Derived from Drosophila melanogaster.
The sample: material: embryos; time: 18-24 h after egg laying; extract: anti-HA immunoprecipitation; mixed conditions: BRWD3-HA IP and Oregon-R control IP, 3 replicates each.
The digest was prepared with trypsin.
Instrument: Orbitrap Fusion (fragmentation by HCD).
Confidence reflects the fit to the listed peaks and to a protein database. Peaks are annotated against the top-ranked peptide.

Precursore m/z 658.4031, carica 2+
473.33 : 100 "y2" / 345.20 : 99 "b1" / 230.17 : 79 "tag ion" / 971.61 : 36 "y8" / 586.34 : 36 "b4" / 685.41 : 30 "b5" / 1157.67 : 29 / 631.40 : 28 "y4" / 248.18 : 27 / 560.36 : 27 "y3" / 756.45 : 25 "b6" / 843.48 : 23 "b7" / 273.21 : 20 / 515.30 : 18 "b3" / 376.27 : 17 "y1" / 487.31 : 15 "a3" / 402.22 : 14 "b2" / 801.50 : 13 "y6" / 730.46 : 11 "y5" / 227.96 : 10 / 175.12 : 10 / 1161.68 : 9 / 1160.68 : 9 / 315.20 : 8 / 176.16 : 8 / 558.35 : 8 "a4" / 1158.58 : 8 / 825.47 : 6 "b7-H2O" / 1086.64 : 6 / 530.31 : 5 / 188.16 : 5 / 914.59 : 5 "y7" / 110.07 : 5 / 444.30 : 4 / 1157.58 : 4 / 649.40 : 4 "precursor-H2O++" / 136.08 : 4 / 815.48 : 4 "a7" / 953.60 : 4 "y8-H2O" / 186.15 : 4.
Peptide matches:
1) [+229.1629]-N[+0.9840]GLAVASPK[+229.1629] | 99%
Modifications: a TMT 6/10/11-plex tag on the N-terminus, deamidation on N1 and a TMT 6/10/11-plex tag on K9 | Calculated mass: 1314.7913 Da | Mass error: +0.3 ppm | Cleavages seen: 8 of 8 | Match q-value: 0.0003 | Source protein: Uncharacterized protein, isoform L (Dmel\CG11905, M9NFI4) | Residues: 281-289 | Taxon: Drosophila melanogaster | Precursor neutral mass: 1314.792 Da